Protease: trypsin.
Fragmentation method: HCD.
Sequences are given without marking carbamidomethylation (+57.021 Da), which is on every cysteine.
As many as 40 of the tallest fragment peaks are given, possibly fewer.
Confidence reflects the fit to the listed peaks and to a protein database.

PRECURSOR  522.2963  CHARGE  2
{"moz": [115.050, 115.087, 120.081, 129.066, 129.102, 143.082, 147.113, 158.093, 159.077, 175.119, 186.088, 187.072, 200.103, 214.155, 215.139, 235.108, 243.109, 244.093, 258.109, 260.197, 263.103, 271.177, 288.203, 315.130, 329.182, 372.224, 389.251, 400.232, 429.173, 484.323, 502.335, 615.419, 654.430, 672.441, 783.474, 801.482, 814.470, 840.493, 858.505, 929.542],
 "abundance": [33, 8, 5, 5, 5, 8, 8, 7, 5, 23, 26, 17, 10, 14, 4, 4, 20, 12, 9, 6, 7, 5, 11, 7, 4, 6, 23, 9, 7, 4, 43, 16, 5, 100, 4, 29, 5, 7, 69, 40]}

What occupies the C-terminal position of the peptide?
R (arginine).

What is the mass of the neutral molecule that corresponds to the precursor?
1042.578 Da [(m/z − 1.00728) × 2].

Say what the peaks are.
115.050 -> b1, 129.066 -> internal AG, 158.093 -> a2, 159.077 -> internal GE-28, 175.119 -> y1, 186.088 -> b2, 187.072 -> internal GE, 215.139 -> internal LT, 243.109 -> b3, 244.093 -> internal GEG, 258.109 -> internal AGE, 271.177 -> y2-17, 288.203 -> y2, 315.130 -> internal AGEG, 372.224 -> y3-17, 389.251 -> y3, 429.173 -> b5, 484.323 -> y4-18, 502.335 -> y4, 615.419 -> y5, 654.430 -> y6-18, 672.441 -> y6, 783.474 -> y7-18, 801.482 -> y7, 840.493 -> y8-18, 858.505 -> y8, 929.542 -> y9

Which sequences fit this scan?
1. [Carbamyl]-AAGEGLLTLR, 0.99

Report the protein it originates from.
Epidermal growth factor receptor kinase substrate 8-like protein 1 (EPS8L1, Q8TE68), residues 298 to 307.

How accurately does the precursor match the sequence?
Error +0.9 ppm vs. calculated m/z 522.2958.